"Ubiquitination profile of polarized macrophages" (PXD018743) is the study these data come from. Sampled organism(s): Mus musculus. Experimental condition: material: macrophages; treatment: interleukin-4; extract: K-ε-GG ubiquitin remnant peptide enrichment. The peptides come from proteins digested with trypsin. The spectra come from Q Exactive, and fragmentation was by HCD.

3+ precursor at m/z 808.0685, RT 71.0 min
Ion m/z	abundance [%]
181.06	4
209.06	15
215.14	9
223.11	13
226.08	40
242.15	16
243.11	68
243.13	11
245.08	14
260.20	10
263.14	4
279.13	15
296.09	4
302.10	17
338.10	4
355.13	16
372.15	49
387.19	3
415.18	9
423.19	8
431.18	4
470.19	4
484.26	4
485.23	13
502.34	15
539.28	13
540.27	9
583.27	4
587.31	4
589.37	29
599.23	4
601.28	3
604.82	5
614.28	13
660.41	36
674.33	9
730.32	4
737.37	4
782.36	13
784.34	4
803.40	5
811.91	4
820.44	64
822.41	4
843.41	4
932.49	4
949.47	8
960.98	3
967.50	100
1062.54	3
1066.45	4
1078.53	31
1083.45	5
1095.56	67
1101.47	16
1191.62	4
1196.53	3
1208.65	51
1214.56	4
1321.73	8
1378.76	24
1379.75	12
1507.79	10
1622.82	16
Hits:
1) NQELESVDEGLLQFC[Carbamidomethyl]ASK[GG]LK: almost certain
Mods: carbamidomethylation on C15 and a diglycine remnant of ubiquitin on K18 | Formula: C103H168N28O37S | Monoisotopic mass: 2421.1846 Da | Error: -0.4 ppm | Share of listed intensity explained: 84% | Cleavages seen: 16 of 19 | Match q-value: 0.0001 | From protein: Rab3 GTPase-activating protein non-catalytic subunit (Rab3gap2, Q8BMG7) | Organism: Mus musculus | Precursor neutral mass: 2421.184 Da | Order taken from the database: N1-Q2, S6-V7, L19-K20
Marked peaks:
m/z 215.14: internal-EL-CO
m/z 226.08: b2-NH3
m/z 242.15: internal-LQ
m/z 243.11: b2
m/z 243.13: internal-EL
m/z 245.08: internal-DE
m/z 260.20: y2
m/z 302.10: internal-DEG
m/z 355.13: b3-NH3
m/z 372.15: b3
m/z 415.18: internal-DEGL
m/z 431.18: internal-ESVD
m/z 484.26: y7++
m/z 485.23: b4
m/z 502.34: y3
m/z 539.28: y8-H2O++
m/z 589.37: y4
m/z 604.82: y9++
m/z 614.28: b5
m/z 660.41: y5
m/z 782.36: b7-H2O
m/z 803.40: y6-NH3
m/z 811.91: y13++
m/z 820.44: y6
m/z 960.98: y16-NH3++
m/z 967.50: y7
m/z 1078.53: y8-NH3
m/z 1083.45: b10-H2O
m/z 1095.56: y8
m/z 1101.47: b10
m/z 1191.62: y9-NH3
m/z 1196.53: b11-H2O
m/z 1208.65: y9
m/z 1214.56: b11
m/z 1321.73: y10
m/z 1378.76: y11
m/z 1507.79: y12
m/z 1622.82: y13